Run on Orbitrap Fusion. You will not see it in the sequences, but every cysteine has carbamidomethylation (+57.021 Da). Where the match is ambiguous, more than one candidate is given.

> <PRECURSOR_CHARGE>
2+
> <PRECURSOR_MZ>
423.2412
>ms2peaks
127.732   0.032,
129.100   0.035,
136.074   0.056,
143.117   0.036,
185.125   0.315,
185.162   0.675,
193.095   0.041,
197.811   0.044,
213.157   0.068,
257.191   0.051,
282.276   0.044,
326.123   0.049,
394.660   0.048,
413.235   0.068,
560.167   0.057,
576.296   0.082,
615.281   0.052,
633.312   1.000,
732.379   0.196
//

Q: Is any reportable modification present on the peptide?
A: Yes. Modification entry: a heavy SILAC label on R7.

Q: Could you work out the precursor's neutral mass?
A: That works out to 844.468 Da: (m/z − 1.00728) × 2.

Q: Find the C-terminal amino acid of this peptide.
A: Arginine, R.

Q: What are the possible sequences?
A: {"LVGYLDR(+10)": "very strong, 99%"}

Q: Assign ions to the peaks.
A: y1 (185.125), y3 (413.235), y4 (576.296), y5 (633.312), y6 (732.379), b2 (213.157), a2 (185.162), imm. Y (136.074)

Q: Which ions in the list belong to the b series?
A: b2.

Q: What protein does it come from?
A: Prosaposin (PSAP, P07602), residues 415 to 421.

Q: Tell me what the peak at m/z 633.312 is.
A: The peak at m/z 633.312 is assigned to y5, which represents the last 5 residues (GYLDR), charge 1+.

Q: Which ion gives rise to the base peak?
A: That's y5 at m/z 633.312, in other words the last 5 residues (GYLDR), charge 1+.